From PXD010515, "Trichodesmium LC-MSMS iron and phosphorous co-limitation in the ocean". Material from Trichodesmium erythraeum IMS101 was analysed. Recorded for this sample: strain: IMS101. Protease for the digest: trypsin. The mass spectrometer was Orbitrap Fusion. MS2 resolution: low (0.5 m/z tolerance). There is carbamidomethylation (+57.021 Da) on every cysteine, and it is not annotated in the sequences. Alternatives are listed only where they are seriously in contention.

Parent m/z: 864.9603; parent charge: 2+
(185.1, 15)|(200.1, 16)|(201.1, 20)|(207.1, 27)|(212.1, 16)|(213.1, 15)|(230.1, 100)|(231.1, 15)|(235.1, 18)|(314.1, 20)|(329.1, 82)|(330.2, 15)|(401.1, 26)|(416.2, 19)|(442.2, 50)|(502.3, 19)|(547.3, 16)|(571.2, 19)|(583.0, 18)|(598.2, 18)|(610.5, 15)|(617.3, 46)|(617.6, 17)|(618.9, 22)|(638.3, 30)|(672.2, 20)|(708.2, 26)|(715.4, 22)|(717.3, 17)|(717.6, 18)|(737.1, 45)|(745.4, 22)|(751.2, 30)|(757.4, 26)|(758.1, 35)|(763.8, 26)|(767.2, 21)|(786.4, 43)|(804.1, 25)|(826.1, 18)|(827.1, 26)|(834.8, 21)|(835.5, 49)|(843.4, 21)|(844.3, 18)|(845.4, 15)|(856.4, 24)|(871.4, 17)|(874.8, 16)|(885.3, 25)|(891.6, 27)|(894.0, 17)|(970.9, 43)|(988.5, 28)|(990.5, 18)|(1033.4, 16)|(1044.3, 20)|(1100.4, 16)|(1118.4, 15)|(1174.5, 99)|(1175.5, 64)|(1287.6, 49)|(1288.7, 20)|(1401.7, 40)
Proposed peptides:
  TQVILGENEGIESALR (prob. 0.60)
  TQVLLGENEGIESALR (prob. 0.30)
Mass alone cannot separate the I and L versions.
Observed mass: 1727.906 Da
Ion assignments for the leading candidate:
- 212.1: b2-H2O
- 230.1: b2
- 329.1: b3
- 442.2: b4
- 745.4: y7
- 988.5: y9
- 1100.4: y10-NH3
- 1174.5: y11
- 1175.5: y11 iso1
- 1287.6: y12
- 1288.7: y12 iso1